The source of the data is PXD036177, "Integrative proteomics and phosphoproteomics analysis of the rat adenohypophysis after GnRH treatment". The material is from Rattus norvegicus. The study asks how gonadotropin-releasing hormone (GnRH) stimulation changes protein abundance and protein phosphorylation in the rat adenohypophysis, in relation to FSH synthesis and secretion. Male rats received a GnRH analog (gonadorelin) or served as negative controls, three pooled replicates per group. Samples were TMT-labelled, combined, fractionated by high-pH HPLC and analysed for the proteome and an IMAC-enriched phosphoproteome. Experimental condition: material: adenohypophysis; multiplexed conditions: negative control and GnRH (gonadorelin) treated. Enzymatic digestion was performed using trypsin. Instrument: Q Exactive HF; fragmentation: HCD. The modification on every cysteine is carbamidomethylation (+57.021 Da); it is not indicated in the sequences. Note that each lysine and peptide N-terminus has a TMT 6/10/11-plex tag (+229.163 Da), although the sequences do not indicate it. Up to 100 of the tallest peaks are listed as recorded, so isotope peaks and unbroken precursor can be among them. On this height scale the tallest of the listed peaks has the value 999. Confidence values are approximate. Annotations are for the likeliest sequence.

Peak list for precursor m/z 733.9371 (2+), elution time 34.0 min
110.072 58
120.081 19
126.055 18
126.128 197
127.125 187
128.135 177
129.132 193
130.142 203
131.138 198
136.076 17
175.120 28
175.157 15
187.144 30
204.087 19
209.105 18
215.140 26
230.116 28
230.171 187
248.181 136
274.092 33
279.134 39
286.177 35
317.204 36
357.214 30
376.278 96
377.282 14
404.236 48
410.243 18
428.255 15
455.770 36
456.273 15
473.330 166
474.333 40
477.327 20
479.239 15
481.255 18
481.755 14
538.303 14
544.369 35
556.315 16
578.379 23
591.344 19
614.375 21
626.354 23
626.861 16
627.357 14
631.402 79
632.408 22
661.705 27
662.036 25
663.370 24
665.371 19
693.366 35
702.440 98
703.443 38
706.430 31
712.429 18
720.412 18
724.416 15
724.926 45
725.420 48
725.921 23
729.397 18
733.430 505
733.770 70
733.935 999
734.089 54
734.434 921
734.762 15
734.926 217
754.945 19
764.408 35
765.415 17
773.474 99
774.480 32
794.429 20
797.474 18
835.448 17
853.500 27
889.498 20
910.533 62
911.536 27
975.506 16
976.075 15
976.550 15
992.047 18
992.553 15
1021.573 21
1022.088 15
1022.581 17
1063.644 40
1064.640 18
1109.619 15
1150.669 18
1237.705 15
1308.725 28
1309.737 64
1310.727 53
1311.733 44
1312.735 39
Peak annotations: y1 +K at 376.278; y2 +T at 477.327; y3 +T at 578.379; y4 +Q at 706.430; y5 +F at 853.500; y7 +PI at 1063.644; y8 +S at 1150.669; b1 +S at 317.204; b2 +S at 404.236; b4 +PI at 614.375; b6 +FQ at 889.498; p-H2O²⁺ at 724.926; p-NH3²⁺ at 725.420; p²⁺ at 733.935; imm. F at 120.081; tag ion at 230.171; reporter ion at 126.128; reporter ion at 127.125; reporter ion at 128.135; reporter ion at 129.132; reporter ion at 130.142; reporter ion at 131.138; y1 iso1 at 377.282; p-NH3²⁺ iso1 at 725.921; p²⁺ iso1 at 734.434; y7 iso1 at 1064.640
Proposed peptide: SSPIFQTTK
Match probability: 99%
Mods: only the fixed ones; Calculated monoisotopic mass: 1465.8546 Da; Intensity explained: 56%; Cleavages seen: 7 of 8; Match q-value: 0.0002